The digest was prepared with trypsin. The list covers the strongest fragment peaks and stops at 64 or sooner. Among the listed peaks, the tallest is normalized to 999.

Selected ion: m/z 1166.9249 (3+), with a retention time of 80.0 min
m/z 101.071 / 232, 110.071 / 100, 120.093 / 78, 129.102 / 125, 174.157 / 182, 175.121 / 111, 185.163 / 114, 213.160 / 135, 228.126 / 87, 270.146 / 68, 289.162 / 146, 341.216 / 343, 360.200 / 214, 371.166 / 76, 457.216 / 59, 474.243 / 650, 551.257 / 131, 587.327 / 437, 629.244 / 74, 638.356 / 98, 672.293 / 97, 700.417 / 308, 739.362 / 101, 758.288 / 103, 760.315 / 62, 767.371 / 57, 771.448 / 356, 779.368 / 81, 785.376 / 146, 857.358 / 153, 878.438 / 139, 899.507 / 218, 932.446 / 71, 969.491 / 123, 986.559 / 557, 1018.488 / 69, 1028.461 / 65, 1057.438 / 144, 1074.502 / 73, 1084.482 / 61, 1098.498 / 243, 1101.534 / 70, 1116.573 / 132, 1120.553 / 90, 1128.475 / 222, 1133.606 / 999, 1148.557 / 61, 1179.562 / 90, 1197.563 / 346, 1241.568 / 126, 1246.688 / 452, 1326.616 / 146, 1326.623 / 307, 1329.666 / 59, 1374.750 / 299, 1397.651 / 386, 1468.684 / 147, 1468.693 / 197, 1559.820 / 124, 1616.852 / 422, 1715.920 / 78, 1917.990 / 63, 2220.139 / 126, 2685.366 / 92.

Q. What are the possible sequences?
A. IVQPEATDDEVEAAISDVGGQQIFSQALLNANR
Certainty: strong, 90%

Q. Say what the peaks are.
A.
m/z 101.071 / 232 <Imm-Q>, 110.071 / 100 <?>, 120.093 / 78 <?>, 129.102 / 125 <?>, 174.157 / 182 <?>, 175.121 / 111 <y1>, 185.163 / 114 <a2>, 213.160 / 135 <b2>, 228.126 / 87 <?>, 270.146 / 68 <?>, 289.162 / 146 <y2>, 341.216 / 343 <b3>, 360.200 / 214 <y3>, 371.166 / 76 <int. GGQQ>, 457.216 / 59 <y4-NH3>, 474.243 / 650 <y4>, 551.257 / 131 <?>, 587.327 / 437 <y5>, 629.244 / 74 <int. PEATDD>, 638.356 / 98 <b6>, 672.293 / 97 <?>, 700.417 / 308 <y6>, 739.362 / 101 <?>, 758.288 / 103 <?>, 760.315 / 62 <?>, 767.371 / 57 <?>, 771.448 / 356 <y7>, 779.368 / 81 <?>, 785.376 / 146 <?>, 857.358 / 153 <?>, 878.438 / 139 <?>, 899.507 / 218 <y8>, 932.446 / 71 <?>, 969.491 / 123 <?>, 986.559 / 557 <?>, 1018.488 / 69 <?>, 1028.461 / 65 <?>, 1057.438 / 144 <?>, 1074.502 / 73 <?>, 1084.482 / 61 <?>, 1098.498 / 243 <b10>, 1101.534 / 70 <?>, 1116.573 / 132 <y10-NH3>, 1120.553 / 90 <?>, 1128.475 / 222 <?>, 1133.606 / 999 <y10>, 1148.557 / 61 <?>, 1179.562 / 90 <b11-H2O>, 1197.563 / 346 <b11>, 1241.568 / 126 <?>, 1246.688 / 452 <y11>, 1326.616 / 146 <b12>, 1326.623 / 307 <?>, 1329.666 / 59 <?>, 1374.750 / 299 <y12>, 1397.651 / 386 <b13>, 1468.684 / 147 <b14>, 1468.693 / 197 <?>, 1559.820 / 124 <y14>, 1616.852 / 422 <y15>, 1715.920 / 78 <y16>, 1917.990 / 63 <y18>, 2220.139 / 126 <?>, 2685.366 / 92 <?>.

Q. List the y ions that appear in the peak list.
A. y1, y2, y3, y4, y5, y6, y7, y8, y10, y11, y12, y14, y15, y16 and y18.

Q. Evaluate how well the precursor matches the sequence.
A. Expected m/z 1166.9164; deviation +7.3 ppm.